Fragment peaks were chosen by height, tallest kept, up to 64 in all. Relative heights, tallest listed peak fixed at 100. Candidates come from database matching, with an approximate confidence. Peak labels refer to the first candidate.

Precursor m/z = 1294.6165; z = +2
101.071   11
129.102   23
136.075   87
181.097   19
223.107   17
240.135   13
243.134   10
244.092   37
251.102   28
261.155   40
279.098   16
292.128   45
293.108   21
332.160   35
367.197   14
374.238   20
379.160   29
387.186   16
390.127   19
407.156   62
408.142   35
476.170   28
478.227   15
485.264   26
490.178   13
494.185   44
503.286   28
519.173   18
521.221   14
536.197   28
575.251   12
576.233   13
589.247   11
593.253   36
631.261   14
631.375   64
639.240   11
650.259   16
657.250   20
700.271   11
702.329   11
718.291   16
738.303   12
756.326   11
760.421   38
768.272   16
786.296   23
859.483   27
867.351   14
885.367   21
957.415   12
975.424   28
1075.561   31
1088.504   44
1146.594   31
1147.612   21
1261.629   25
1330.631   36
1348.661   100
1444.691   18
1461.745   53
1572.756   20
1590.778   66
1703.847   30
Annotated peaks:
261.155	y2 +NK
374.238	y3 +I
503.286	y4 +E
631.375	y5 +K
760.421	y6 +E
859.483	y7 +V
1075.561	y9 +SE
1146.594	y10 +A
1261.629	y11 +D
1348.661	y12 +S
1461.745	y13 +I
1590.778	y14 +E
1703.847	y15 +I
478.227	b4
593.253	b5 +D
756.326	b6 +Y
885.367	b7 +E
129.102	y1-H2O
485.264	y4-H2O
1330.631	y12-H2O
1444.691	y13-NH3
1572.756	y14-H2O
332.160	b3-H2O
575.251	b5-H2O
576.233	b5-NH3
738.303	b6-H2O
867.351	b7-H2O
223.107	int. SY-CO
243.134	int. EI
244.092	int. QD
251.102	int. SY
279.098	int. DY
292.128	int. YQ
379.160	int. SYQ
387.186	int. EKE
390.127	int. DYE-H2O
407.156	int. YQD
408.142	int. DYE
494.185	int. SYQD
521.221	int. DYEI
536.197	int. QDYE
101.071	imm Q
136.075	imm Y
Candidate: VSYQDYEIEISDASEVEKEINK
Probability correct: 0.99
Modifications: none
Theoretical neutral mass: 2587.2177 Da
Error: +0.3 ppm
Backbone bonds with an ion: 16 of 21

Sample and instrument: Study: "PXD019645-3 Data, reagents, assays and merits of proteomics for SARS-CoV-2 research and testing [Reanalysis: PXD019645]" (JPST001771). Sample conditions: material: cells. Protease: trypsin. Source instrument: Orbitrap Fusion Lumos.